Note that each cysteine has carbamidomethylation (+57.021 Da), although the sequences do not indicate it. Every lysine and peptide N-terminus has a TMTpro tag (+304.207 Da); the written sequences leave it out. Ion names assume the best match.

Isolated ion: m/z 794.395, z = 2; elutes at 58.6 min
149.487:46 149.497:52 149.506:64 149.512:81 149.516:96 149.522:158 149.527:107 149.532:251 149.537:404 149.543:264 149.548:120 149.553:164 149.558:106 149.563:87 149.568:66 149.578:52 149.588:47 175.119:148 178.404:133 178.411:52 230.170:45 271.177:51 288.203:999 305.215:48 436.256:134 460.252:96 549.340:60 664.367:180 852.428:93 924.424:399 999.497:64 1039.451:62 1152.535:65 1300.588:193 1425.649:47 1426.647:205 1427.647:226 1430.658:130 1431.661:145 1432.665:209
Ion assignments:
m/z 175.119: y1 +R
m/z 288.203: y2 +I
m/z 460.252: y4 +GD
m/z 924.424: y8
m/z 1039.451: y9 +D
m/z 1152.535: y10 +I
m/z 436.256: b1 +M
m/z 549.340: b2 +I
m/z 664.367: b3 +D
m/z 852.428: b5 +MG
m/z 999.497: b6 +F
m/z 1300.588: b9 +EGD
m/z 271.177: y2-17
m/z 305.215: intact tag
Putative peptide: MIDMGFEGDIR
Confidence in the match: 0.99
PTMs: only the fixed ones | Calculated mass: 1586.7757 Da | Share of listed intensity explained: 44% | Bonds covered: 8 of 10 | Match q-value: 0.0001 | From protein: Probable ATP-dependent RNA helicase DDX41 (DDX41, Q9UJV9) | Position in protein: 349-359 | Species: Homo sapiens | Observed mass: 1586.775 Da | Order not shown by the fragments: M4-G5, G8-D9

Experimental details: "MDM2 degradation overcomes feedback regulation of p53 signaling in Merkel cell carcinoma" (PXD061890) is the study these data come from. In terms of species, the sample is from Homo sapiens. Digestion was done with trypsin. MS/MS on Orbitrap Fusion Lumos, fragmentation by HCD.